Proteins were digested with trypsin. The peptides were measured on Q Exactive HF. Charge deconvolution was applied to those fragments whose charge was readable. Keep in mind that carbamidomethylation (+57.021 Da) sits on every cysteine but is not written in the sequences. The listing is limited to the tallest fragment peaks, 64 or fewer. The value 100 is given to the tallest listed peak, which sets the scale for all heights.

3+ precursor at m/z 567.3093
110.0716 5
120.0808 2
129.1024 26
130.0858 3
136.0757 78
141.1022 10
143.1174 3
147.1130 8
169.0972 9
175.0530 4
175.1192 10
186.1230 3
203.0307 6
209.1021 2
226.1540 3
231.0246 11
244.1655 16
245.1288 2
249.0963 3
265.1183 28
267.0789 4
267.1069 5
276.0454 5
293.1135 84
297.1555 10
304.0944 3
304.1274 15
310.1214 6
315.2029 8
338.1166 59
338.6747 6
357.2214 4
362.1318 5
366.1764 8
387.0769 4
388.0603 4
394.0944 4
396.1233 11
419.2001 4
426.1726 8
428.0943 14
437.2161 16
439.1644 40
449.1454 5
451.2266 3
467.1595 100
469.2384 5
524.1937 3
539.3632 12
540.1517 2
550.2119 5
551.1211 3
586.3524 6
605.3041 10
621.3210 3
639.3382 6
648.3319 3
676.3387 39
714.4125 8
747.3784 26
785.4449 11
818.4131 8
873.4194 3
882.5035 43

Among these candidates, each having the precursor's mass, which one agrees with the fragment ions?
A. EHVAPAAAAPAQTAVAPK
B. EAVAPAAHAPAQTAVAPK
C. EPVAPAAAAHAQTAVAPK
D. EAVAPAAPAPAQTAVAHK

A; EHVAPAAAAPAQTAVAPK. In terms of matched b and y ions, the counts are 15 for A, 9 for B, 6 for C and 1 for D.

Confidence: very strong
Annotation:
147.1130 → y1
244.1655 → y2
315.2029 → y3
586.3524 → y6
714.4125 → y7
785.4449 → y8
882.5035 → y9
267.1069 → b2
366.1764 → b3
437.2161 → b4
605.3041 → b6
676.3387 → b7
338.6747 → b7++
747.3784 → b8
818.4131 → b9
129.1024 → y1-H2O
130.0858 → y1-NH3
226.1540 → y2-H2O
249.0963 → b2-H2O
419.2001 → b4-H2O
297.1555 → internal-PAQ
469.2384 → internal-PAQTA
110.0716 → H immonium